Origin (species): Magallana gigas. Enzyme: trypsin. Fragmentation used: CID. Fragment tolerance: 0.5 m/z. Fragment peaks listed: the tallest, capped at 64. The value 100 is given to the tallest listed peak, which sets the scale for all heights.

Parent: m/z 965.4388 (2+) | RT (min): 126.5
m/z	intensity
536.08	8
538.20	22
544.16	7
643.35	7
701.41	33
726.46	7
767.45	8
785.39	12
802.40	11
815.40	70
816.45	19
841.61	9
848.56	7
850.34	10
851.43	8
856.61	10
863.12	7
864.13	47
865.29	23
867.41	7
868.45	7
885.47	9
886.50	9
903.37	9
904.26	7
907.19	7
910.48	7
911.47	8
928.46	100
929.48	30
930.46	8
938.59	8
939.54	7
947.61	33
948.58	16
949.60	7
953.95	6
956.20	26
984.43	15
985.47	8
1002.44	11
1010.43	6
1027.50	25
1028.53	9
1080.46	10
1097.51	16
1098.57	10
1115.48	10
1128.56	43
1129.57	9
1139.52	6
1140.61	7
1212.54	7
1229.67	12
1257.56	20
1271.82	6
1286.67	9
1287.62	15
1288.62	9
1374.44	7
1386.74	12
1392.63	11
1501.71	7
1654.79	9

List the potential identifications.
SLNNDEETVLNYFDEK
ID confidence: 0.99

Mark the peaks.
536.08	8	unknown
538.20	22	y4
544.16	7	b5
643.35	7	unknown
701.41	33	y5
726.46	7	unknown
767.45	8	unknown
785.39	12	b7-NH3
802.40	11	b7
815.40	70	y6
816.45	19	y6 isotope
841.61	9	unknown
848.56	7	unknown
850.34	10	unknown
851.43	8	unknown
856.61	10	unknown
863.12	7	unknown
864.13	47	unknown
865.29	23	unknown
867.41	7	unknown
868.45	7	unknown
885.47	9	unknown
886.50	9	unknown
903.37	9	b8
904.26	7	unknown
907.19	7	unknown
910.48	7	y7-H2O
911.47	8	y7-NH3
928.46	100	y7
929.48	30	y7 isotope
930.46	8	unknown
938.59	8	unknown
939.54	7	unknown
947.61	33	unknown
948.58	16	unknown
949.60	7	unknown
953.95	6	unknown
956.20	26	unknown
984.43	15	b9-H2O
985.47	8	b9-H2O isotope
1002.44	11	b9
1010.43	6	y8-NH3
1027.50	25	y8
1028.53	9	y8 isotope
1080.46	10	unknown
1097.51	16	b10-H2O
1098.57	10	b10-H2O isotope
1115.48	10	b10
1128.56	43	y9
1129.57	9	y9 isotope
1139.52	6	unknown
1140.61	7	unknown
1212.54	7	b11-NH3
1229.67	12	b11
1257.56	20	y10
1271.82	6	unknown
1286.67	9	unknown
1287.62	15	unknown
1288.62	9	unknown
1374.44	7	unknown
1386.74	12	y11
1392.63	11	b12
1501.71	7	y12
1654.79	9	b14

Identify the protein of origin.
Putative adenylate kinase 7 (CGI_10017168, K1QJQ6), residues 543 to 558; the same sequence is also encoded elsewhere (other genes: 1).

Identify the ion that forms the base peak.
Identity of m/z 928.46: y7 - the last 7 residues (LNYFDEK), charge 1+.

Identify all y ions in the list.
y4, y5, y6, y7, y8, y9, y10, y11 and y12.